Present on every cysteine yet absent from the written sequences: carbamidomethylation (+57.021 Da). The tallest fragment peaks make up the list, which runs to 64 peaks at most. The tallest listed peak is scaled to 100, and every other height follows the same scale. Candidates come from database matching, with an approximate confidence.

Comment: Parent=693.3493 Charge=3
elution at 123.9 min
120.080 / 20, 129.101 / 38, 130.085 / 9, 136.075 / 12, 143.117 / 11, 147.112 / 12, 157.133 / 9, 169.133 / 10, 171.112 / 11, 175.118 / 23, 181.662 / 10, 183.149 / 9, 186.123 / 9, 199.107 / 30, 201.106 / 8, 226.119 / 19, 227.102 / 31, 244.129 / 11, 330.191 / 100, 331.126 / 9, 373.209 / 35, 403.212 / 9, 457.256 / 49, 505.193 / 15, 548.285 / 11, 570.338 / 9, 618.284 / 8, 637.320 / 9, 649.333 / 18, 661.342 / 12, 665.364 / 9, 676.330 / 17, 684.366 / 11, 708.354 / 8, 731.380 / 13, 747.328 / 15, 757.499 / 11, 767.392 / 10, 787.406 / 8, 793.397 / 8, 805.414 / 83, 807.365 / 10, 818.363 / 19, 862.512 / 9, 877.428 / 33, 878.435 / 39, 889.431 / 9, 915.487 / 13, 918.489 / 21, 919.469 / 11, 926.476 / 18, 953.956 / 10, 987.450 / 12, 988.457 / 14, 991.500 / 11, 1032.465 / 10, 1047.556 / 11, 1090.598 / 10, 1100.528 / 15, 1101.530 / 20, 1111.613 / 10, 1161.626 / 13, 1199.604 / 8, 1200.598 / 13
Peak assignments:
- imm F, 120.080
- y1-H2O, 129.101
- y1-NH3, 130.085
- imm Y, 136.075
- y1, 147.112
- a2, 199.107
- b2, 227.102
- y3, 373.209
- y7²⁺, 403.212
- b4, 505.193
- b5, 618.284
- b11²⁺, 637.320
- y6, 708.354
- b6, 747.328
- y7-H2O, 787.406
- y7, 805.414
- b7, 818.363
- y8, 918.489
- y16²⁺, 926.476
- b9, 1032.465
- y10, 1161.626
Assignment: PEYDLEAVDKLPFSTPEK
Assignment confidence: almost certain
Modifications: none; Molecular formula: C95H144N20O32; Bond coverage: 12 of 17; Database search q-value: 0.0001; Source protein: Probable acyl-CoA dehydrogenase FadE35 (fadE35, O53577); Location: 2-19; Neutral mass: 2077.026 Da
Likely co-fragmented peptide: VAETGDREELVPMTPFER (3+), giving b2 171.112, y1 175.118, y4 548.285, y5 649.333, y7 877.428, b10 1100.528

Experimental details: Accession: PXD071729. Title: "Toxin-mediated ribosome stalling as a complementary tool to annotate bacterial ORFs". Derived from Mycobacterium tuberculosis H37Rv. The sample was digested using trypsin. Tandem mass spectra were obtained on Orbitrap Eclipse.